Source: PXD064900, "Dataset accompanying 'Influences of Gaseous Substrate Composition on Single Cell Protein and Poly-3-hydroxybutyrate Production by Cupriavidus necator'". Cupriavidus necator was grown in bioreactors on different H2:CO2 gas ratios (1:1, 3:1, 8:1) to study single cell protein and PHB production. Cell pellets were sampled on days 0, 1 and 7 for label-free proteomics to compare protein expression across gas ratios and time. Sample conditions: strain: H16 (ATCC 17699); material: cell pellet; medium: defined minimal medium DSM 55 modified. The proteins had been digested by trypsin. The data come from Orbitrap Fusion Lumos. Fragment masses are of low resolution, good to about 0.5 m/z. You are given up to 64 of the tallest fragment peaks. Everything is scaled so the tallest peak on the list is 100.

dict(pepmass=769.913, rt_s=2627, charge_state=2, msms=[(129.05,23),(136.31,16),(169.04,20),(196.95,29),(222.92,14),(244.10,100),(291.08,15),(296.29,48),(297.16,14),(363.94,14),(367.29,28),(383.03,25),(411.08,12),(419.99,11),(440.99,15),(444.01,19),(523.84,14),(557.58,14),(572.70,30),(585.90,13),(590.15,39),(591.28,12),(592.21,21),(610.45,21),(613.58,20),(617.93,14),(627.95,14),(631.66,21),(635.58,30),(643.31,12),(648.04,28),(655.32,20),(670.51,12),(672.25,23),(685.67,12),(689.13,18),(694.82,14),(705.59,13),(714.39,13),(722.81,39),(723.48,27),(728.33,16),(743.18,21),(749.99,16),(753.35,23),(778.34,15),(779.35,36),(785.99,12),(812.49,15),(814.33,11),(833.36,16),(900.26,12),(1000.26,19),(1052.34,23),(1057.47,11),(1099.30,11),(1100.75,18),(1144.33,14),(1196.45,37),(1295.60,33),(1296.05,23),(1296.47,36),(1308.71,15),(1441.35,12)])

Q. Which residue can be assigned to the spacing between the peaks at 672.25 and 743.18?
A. The distance between the peaks is 70.93, which fits the residue mass of alanine (A), 71.04.

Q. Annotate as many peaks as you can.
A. 244.10 y2 +PK; 672.25 y6; 743.18 y7 +A; 1144.33 y11; 572.70 y11++; 196.95 b2 +VP; 296.29 b3 +V; 1052.34 b11; 1295.60 b13 +KD; 129.05 y1-H2O; 655.32 y6-NH3; 778.34 b8-H2O; 779.35 b8-NH3; 169.04 a2; 367.29 a4

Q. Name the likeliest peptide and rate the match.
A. VPVVDGTQAANKDPK (99%)